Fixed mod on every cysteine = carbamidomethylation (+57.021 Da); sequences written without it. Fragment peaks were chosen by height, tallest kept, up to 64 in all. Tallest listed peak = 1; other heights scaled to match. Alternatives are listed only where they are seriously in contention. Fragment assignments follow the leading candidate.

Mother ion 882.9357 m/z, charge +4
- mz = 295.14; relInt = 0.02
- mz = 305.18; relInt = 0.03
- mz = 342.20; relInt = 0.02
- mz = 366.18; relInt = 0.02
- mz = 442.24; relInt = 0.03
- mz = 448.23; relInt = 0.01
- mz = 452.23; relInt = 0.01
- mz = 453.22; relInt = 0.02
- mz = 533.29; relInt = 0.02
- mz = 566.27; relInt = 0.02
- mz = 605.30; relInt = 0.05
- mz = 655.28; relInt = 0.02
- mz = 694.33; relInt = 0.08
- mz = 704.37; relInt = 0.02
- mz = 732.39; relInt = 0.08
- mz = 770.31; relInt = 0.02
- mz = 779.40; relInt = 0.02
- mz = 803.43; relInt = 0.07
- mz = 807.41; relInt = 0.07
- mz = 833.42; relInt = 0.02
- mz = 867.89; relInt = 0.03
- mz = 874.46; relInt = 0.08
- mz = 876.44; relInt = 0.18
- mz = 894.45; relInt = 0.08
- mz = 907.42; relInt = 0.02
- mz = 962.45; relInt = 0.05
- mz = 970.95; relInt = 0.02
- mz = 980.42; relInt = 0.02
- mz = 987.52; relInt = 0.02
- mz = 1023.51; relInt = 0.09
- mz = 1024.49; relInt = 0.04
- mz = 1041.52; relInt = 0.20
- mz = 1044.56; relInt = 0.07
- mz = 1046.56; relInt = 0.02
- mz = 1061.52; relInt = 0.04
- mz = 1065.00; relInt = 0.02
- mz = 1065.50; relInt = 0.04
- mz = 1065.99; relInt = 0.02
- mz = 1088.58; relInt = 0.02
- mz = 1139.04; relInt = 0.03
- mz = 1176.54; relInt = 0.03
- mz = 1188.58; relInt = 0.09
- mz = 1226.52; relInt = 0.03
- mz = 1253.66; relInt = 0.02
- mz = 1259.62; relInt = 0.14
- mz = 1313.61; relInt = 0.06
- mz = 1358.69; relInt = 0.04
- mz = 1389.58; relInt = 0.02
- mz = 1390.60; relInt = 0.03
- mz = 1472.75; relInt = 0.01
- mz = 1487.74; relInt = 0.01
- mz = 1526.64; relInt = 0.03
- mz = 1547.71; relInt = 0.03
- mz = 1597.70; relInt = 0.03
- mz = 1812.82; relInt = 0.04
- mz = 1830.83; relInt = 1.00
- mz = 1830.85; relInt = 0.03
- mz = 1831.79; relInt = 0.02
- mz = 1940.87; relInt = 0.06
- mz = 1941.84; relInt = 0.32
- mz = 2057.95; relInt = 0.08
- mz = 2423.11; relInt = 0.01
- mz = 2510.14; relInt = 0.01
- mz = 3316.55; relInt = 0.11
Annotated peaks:
y3 +ASK: 305.18
y4 +H: 442.24
y5 +Y: 605.30
y6 +V: 704.37
y7 +E: 833.42
y8 +E: 962.45
y9 +V: 1061.52
y10 +D: 1176.54
y11 +H: 1313.61
y13 +SF: 1547.71
y16 +PGE: 1830.83
y18 +VQ: 2057.95
y19++ +A: 1065.00
y21 +FF: 2423.11
y22 +S: 2510.14
y29: 3316.55
b11: 1253.66
y16-H2O: 1812.82
y16-NH3++: 907.42
y17-H2O: 1940.87
y17-NH3: 1941.84
y17-H2O++: 970.95
b10-H2O: 1088.58
int(FF): 295.14
int(FFA): 366.18
int(PPAW): 452.23
int(PPAWN): 566.27
int(PGESFH): 655.28
int(PPAWNQ): 694.33
Interpretation: VIPPAWNQLSFFAVQPGESFHDVEEVYHASK
Confidence: 0.99
Mods: none; Molecular formula: C165H234N40O47; Monoisotopic mass: 3527.7150 Da; Precursor mass error: -0.4 ppm; Bond coverage: 17 of 30; Organism: Sordaria macrospora; Measured neutral mass: 3527.714 Da; Order taken from the database: V1-I2, P3-L9, V14-Q15, P16-E18, S19-F20, A29-K31
Apparently also in the isolation window: LIDLGKPPIDINEALGIAAPVSGSASK/3 at m/z 882.83, with b3 342.20, y8 732.39, y9 803.43, y10 874.46, y12 1044.56

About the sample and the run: Sampled organism(s): Sordaria macrospora. Conditions of this sample: strain: R19027 (wild type); genotype: wild type; genome: PRJNA391581; material: mycelium; time: 7 days; medium: BMM liquid medium; method: trypsin digestion, pH 8. The protease used was trypsin.